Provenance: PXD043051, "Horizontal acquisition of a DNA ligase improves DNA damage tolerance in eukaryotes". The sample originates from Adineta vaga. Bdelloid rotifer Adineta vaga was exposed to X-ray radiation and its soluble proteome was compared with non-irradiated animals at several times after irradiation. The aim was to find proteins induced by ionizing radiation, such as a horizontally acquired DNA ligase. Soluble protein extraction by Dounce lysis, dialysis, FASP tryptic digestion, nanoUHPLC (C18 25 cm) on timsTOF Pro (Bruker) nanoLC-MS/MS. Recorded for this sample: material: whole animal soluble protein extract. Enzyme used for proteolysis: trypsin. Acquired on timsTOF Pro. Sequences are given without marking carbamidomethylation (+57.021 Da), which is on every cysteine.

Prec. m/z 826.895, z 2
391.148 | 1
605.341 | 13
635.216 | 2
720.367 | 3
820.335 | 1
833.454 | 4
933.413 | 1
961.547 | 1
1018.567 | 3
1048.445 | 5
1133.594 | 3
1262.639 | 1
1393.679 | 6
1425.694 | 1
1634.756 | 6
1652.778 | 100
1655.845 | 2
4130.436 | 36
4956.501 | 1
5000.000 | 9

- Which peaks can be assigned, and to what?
  - y5, 605.341
- y6 +D, 720.367
- y7 +L, 833.454
- y8 +K, 961.547
- y9 +G, 1018.567
- y10 +D, 1133.594
- y11 +E, 1262.639
- y12 +M, 1393.679
- b3 +CVM, 391.148
- b5 +ED, 635.216
- b7 +GK, 820.335
- b8 +L, 933.413
- b9 +D, 1048.445
- parent, 1652.778

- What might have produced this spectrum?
  CVMEDGKLDPVAYR 0.99